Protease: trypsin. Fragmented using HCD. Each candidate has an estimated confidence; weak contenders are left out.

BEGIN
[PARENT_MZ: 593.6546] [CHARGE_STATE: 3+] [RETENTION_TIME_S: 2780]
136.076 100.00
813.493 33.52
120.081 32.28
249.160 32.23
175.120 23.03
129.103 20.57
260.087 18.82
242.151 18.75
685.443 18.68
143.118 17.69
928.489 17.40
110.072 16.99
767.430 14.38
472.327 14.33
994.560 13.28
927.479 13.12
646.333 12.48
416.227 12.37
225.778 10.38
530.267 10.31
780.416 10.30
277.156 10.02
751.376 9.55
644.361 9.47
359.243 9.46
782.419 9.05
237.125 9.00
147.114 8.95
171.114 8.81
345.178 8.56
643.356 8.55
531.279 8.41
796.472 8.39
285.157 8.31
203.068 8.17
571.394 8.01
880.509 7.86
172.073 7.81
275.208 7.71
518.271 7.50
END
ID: AGILGNMQNLYETVKK
Estimated confidence: tentative, 55%
Competing matches: AGLLGNMQNLYETVKK - doubtful, 30%
Ion assignments under the best match: {"y1-18": 129.103, "imm(Y)": 136.076, "y1": 147.114, "b3": 242.151, "y2": 275.208, "LGN internal": 285.157, "y6": 767.430, "y7": 880.509, "y8": 994.560}
Looks chimeric with: YLDENTIFHLNPSGR/3 at m/z 592.63, with y1 175.120, b2 277.156, y4 416.227, y5 530.267, y6 643.356, y7 780.416, y8 927.479